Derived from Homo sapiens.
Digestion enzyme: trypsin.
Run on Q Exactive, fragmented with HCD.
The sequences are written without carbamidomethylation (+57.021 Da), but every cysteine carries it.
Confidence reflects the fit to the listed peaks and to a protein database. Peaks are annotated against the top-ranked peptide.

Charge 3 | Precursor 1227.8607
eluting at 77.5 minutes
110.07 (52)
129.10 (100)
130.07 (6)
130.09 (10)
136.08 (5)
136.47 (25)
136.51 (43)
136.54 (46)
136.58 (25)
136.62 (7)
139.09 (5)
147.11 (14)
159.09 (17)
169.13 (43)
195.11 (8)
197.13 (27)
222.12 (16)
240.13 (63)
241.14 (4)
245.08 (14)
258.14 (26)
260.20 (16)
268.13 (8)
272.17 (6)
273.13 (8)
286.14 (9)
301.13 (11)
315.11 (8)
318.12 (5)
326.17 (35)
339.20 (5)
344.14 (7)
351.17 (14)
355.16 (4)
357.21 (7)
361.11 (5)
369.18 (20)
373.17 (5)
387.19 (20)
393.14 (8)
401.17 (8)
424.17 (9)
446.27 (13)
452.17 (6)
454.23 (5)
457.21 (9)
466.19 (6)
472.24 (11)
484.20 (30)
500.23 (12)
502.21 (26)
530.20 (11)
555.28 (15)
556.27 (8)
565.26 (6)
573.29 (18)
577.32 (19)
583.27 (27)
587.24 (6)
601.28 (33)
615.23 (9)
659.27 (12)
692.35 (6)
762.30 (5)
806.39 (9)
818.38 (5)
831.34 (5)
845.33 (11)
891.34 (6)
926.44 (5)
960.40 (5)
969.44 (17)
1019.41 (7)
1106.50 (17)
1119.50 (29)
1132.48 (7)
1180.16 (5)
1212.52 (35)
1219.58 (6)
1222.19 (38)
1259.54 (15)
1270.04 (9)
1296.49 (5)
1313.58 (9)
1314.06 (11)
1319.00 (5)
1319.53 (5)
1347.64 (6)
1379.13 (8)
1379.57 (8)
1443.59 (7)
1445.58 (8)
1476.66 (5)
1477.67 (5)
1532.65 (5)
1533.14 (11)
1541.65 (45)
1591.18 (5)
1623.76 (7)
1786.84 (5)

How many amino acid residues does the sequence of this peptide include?
30 residues in total.

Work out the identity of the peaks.
110.07 [immonium H], 129.10 [y1-H2O], 130.09 [y1-NH3], 136.08 [immonium Y], 147.11 [y1], 159.09 [immonium W], 169.13 [internal VP-CO], 197.13 [internal VP], 240.13 [b2-H2O], 245.08 [internal ED], 258.14 [b2], 260.20 [y2], 273.13 [internal HY-CO], 301.13 [internal HY], 315.11 [internal PGC], 318.12 [internal MW], 326.17 [internal PVE], 344.14 [internal EDV], 355.16 [internal KED-H2O], 369.18 [b3-H2O], 373.17 [internal KED], 387.19 [b3], 393.14 [internal YND], 446.27 [y3], 452.17 [internal PGCH], 457.21 [internal PVEM], 472.24 [internal KEDV], 484.20 [b4-H2O], 502.21 [b4], 530.20 [internal HYND], 573.29 [a5], 577.32 [y4], 583.27 [b5-H2O], 601.28 [b5], 615.23 [internal PGCHY], 692.35 [y5], 762.30 [internal PGCHYF], 806.39 [y6], 926.44 [b8], 969.44 [y7], 1106.50 [y8], 1119.50 [y17++], 1212.52 [y19++], 1219.58 [y9], 1222.19 [p-NH3+++], 1347.64 [y10], 1532.65 [y25-NH3++], 1533.14 [y25-NH3++ isotope], 1541.65 [b14], 1623.76 [y12], 1786.84 [y13]

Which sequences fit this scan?
  EKEDVPVEMSNGEPGCHYFEQLHYNDMWLK 90%